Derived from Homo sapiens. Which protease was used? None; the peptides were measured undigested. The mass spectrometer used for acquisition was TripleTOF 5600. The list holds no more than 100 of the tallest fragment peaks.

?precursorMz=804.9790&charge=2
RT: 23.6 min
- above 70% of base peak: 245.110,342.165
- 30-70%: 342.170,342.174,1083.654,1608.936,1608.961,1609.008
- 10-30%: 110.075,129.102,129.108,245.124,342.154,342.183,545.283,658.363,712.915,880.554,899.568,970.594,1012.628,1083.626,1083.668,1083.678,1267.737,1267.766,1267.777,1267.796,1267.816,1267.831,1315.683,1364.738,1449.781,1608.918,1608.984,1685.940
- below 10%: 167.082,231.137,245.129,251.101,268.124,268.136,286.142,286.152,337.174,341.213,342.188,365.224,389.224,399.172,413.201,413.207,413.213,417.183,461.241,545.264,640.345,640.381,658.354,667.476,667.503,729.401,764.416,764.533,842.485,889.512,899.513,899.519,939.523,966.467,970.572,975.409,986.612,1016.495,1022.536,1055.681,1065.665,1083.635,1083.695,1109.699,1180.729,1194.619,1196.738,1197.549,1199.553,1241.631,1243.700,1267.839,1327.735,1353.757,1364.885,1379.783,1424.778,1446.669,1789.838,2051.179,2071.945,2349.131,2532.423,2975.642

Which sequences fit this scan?
1) LAPSTMKIKIIAPPE (prob. 99%)

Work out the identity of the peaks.
- y3, 342.165
- y2, 245.110
- parent, 1608.936
- b10, 1083.654
- b12, 1267.777
- y13^2, 712.915
- y8, 880.554
- b11, 1196.738
- b7, 729.401
- b9, 970.572
- int PST, 286.142
- int PST-18, 268.124
- b8, 842.485
- y13, 1424.778
- int PSTMKI, 658.354
- b10-18, 1065.665
- y4, 413.201
- b13, 1364.885
- int PSTM, 417.183
- y12, 1327.735

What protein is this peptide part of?
Actin, cytoplasmic 2 (ACTG1, P63261), residues 320 to 334; number of other genes with the same peptide: 6.

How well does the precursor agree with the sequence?
The calculated m/z equals 804.9733; accordingly, the error equals +7.1 ppm.